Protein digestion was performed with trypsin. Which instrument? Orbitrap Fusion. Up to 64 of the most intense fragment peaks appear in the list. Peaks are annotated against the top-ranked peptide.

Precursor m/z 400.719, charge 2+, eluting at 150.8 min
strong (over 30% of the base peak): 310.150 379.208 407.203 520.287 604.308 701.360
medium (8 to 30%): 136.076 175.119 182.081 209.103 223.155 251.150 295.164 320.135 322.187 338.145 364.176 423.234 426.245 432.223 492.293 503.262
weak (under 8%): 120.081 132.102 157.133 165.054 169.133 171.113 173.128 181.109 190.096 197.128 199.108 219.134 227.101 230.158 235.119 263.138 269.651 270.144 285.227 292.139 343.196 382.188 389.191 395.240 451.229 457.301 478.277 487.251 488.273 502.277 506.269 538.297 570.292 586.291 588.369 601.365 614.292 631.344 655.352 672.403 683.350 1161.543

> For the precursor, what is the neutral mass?
Applying (m/z − 1.00728) × 2 yields 799.423 Da.

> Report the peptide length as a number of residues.
A total of 7 residues.

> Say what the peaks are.
182.081 = y1 +Y, 295.164 = y2 +I, 432.223 = y3 +H, 503.262 = y4 +A, 604.308 = y5 +T, 701.360 = y6 +P, 197.128 = b2 +VP, 506.269 = b5 +TAH, 683.350 = y6-H2O, 169.133 = a2, 478.277 = a5, 270.144 = internal-PTA, 292.139 = internal-TAH-H2O, 310.150 = internal-TAH, 322.187 = internal-AHI, 407.203 = internal-PTAH, 423.234 = internal-TAHI, 520.287 = internal-PTAHI, 136.076 = immonium Y

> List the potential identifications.
VPTAHIY, 99%